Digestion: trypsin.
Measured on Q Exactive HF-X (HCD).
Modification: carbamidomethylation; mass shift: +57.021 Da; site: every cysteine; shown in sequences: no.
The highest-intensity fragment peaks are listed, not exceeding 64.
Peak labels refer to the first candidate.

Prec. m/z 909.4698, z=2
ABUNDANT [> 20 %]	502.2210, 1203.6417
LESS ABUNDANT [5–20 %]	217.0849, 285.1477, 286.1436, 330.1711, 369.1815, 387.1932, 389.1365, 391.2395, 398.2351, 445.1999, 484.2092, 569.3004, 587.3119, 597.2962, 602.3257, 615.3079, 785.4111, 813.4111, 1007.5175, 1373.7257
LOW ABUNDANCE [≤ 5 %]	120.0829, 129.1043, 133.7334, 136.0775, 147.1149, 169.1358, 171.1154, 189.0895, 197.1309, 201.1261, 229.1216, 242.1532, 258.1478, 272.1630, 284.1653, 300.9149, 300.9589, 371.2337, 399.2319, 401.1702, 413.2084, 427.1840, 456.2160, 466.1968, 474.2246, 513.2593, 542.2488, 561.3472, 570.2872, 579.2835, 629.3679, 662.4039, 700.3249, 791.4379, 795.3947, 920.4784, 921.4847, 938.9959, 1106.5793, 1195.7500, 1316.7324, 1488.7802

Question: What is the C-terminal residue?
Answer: The residue is lysine (K).

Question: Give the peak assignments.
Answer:
mz,ion
120.08,Imm-F
129.10,y1-H2O
147.11,y1
169.14,int. PV-CO
171.12,int. GL
189.09,a2
197.13,int. PV
201.13,int. DI-CO
217.08,b2
229.12,int. DI
272.16,int. TGL
284.17,int. PVS
286.14,int. IDG
330.17,b3
391.24,y3
399.23,int. IDGL
401.17,int. DIDG
413.21,int. PVSE
427.18,b4-H2O
445.20,b4
474.22,a5
484.21,b5-H2O
502.22,b5
561.35,y5
587.31,a6
597.30,b6-H2O
602.33,y11(2+)
615.31,b6
662.40,y6
791.44,y7
920.48,y8
921.48,y8 iso1
1007.52,y9
1106.58,y10
1203.64,y11
1316.73,y12
1488.78,y14

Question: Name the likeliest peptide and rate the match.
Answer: TDIDGLPVSEETGLPFK
Conf.: 90%
Lower-ranked matches: n/a

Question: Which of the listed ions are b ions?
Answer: b2, b3, b4, b5 and b6.

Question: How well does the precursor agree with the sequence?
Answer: A theoretical m/z of 909.4620 puts the error at +8.6 ppm.